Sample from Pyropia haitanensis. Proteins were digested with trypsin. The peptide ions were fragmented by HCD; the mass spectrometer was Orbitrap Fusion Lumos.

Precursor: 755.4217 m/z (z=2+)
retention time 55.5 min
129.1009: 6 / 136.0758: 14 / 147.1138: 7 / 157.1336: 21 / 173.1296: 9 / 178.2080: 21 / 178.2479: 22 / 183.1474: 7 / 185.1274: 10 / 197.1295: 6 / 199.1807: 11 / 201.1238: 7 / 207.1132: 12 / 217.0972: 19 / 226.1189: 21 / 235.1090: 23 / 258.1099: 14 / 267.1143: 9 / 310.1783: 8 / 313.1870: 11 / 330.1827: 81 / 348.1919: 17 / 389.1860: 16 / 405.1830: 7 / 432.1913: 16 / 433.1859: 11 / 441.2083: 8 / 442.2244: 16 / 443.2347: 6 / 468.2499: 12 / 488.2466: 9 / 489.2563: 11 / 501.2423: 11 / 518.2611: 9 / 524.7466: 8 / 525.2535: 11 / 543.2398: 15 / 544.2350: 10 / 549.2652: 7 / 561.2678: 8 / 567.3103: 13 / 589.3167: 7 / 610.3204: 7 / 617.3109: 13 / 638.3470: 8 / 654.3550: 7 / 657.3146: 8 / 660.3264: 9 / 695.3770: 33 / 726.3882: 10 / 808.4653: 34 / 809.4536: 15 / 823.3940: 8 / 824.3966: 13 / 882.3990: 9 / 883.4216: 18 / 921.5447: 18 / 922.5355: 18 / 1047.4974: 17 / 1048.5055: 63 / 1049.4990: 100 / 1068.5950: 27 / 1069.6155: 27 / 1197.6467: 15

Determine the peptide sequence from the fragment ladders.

The neutral mass of the precursor (m/z 755.4217, 2+) is 1508.829 Da.

Beginning at water plus a proton (19.018), read the y ions from the C-terminus:
y1 147.1138: +128.0960 = K
y2 310.1783: +163.0645 = Y
y4 468.2499: +158.0716 = a mass that would fit A + S, or G + T
y5 567.3103: +99.0604 = V
y6 638.3470: +71.0367 = A
y7 695.3770: +57.0300 = G
y8 808.4653: +113.0883 = L/I
y9 921.5447: +113.0794 = L/I
y10 1068.5950: +147.0503 = F
y11 1197.6467: +129.0517 = E
Gap between the last y ion and the whole peptide (MH+): 312.19 = tentatively R + R

b series, N-terminal end first, starting from the mass of a proton (1.007):
b2 185.1274: +184.1201 = a mass that would fit A + L/I
b3 313.1870: +128.0596 = Q
b4 442.2244: +129.0374 = E

Reading, N- to C-terminus: <gap 184.1201>QEFLLGAV<gap 158.0716>YK (unresolved stretches are given as masses). L is written for L/I.

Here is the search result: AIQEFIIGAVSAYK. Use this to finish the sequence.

AI weighs 184.121, for the gap of 184.1201.
SA weighs 158.069, for the gap of 158.0716.
The whole peptide comes to 1508.824 Da, against 1508.829 measured.

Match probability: 99%
Peak identities:
147.1138 → y1
310.1783 → y2
468.2499 → y4
567.3103 → y5
638.3470 → y6
695.3770 → y7
348.1919 → y7++
808.4653 → y8
921.5447 → y9
1068.5950 → y10
1197.6467 → y11
185.1274 → b2
313.1870 → b3
442.2244 → b4
129.1009 → y1-H2O
654.3550 → y12-H2O++
157.1336 → a2
518.2611 → internal-IQEF
136.0758 → imm(Y)